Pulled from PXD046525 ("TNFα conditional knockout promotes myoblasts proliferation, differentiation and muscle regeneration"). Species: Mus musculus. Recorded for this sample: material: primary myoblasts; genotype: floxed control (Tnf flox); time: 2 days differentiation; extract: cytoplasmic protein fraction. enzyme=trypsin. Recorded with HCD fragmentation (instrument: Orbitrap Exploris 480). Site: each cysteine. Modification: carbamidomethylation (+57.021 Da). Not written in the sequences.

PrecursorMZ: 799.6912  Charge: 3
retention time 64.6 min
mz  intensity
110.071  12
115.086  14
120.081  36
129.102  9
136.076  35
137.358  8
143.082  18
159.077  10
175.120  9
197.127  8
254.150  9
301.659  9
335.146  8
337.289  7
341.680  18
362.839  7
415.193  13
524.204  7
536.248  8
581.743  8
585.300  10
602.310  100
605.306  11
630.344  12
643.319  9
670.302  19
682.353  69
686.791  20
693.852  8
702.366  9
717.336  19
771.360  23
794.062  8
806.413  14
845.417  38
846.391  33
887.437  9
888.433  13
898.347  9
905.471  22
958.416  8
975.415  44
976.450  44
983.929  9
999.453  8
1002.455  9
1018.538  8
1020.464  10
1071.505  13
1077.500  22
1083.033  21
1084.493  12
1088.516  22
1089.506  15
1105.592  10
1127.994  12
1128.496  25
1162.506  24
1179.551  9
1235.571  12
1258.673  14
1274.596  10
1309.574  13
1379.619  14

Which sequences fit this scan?
#1 AASGAERPDFCFLEEDPGLCR (near certain)

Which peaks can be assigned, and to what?
a2 115.086 | Imm-F 120.081 | b2 143.082 | y1 175.120 | y5^2 301.659 | y2 335.146 | y9-NH3^2 536.248 | b11^2 581.743 | y5 602.310 | b7 643.319 | y6 717.336 | y7 846.391 | y8 975.415 | b10 1002.455 | y16^2 1020.464 | y18^2 1084.493 | y9 1088.516 | y19^2 1127.994 | y19^2+i 1128.496 | b11 1162.506 | y10 1235.571 | b12 1309.574

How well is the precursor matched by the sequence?
The calculated value is m/z 799.6915, and the resulting error is -0.3 ppm.

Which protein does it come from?
Tissue factor pathway inhibitor (Tfpi, O54819), residues 111 to 131.